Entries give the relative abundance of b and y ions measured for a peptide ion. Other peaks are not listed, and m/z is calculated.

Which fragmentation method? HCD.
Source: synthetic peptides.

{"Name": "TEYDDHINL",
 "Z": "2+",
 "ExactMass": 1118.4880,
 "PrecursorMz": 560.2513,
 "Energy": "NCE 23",
 "mz": [132.102, 231.098, 246.145, 494.704, 726.342, 874.358, 889.405, 1018.448],
 "intensity": [7, 66, 6, 12, 16, 9, 100, 5],
 "label": ["y1", "b2", "y2", "b8^2", "y6", "b7", "y7", "y8"]}

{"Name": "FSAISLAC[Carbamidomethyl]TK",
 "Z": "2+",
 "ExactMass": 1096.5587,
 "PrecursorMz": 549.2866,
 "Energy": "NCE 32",
 "mz": [147.113, 235.108, 248.160, 306.145, 408.191, 479.228, 592.312, 679.344, 792.428, 863.466, 950.498],
 "intensity": [52, 37, 13, 23, 13, 25, 15, 100, 26, 43, 23],
 "label": ["y1", "b2", "y2", "b3", "y3", "y4", "y5", "y6", "y7", "y8", "y9"]}

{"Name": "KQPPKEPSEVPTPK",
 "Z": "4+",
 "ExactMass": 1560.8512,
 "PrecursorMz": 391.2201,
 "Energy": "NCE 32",
 "mz": [147.113, 221.637, 244.166, 257.161, 345.213, 354.214, 354.706, 371.205, 403.232, 442.266, 446.748, 451.266, 511.269, 541.334, 579.361, 653.356, 708.404],
 "intensity": [17, 31, 100, 17, 12, 3, 4, 2, 3, 36, 5, 1, 7, 3, 1, 1, 4],
 "label": ["y1", "y4^2", "y2", "b2", "y3", "b3", "b6^2", "y10^3", "b7^2", "y4", "b8^2", "b4", "b9^2", "y5", "b5", "y12^2", "b6"]}

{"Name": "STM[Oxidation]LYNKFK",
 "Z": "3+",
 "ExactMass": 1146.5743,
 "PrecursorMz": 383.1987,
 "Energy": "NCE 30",
 "mz": [147.113, 189.087, 294.181, 336.122, 350.195, 406.737, 422.276, 480.255, 530.778, 536.319, 699.382, 812.466],
 "intensity": [95, 38, 61, 11, 37, 44, 37, 43, 12, 56, 100, 60],
 "label": ["y1", "b2", "y2", "b3", "y5^2", "y6^2", "y3", "y7^2", "y8^2", "y4", "y5", "y6"]}

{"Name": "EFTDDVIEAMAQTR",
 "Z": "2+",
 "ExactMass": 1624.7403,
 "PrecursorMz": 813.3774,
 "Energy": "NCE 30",
 "mz": [175.119, 276.167, 277.118, 378.166, 404.225, 475.262, 493.193, 606.303, 608.220, 677.340, 707.288, 806.383, 919.467, 1018.535, 1133.562, 1248.589, 1349.637],
 "intensity": [8, 6, 15, 3, 12, 22, 3, 23, 8, 45, 8, 91, 100, 23, 16, 19, 17],
 "label": ["y1", "y2", "b2", "b3", "y3", "y4", "b4", "y5", "b5", "y6", "b6", "y7", "y8", "y9", "y10", "y11", "y12"]}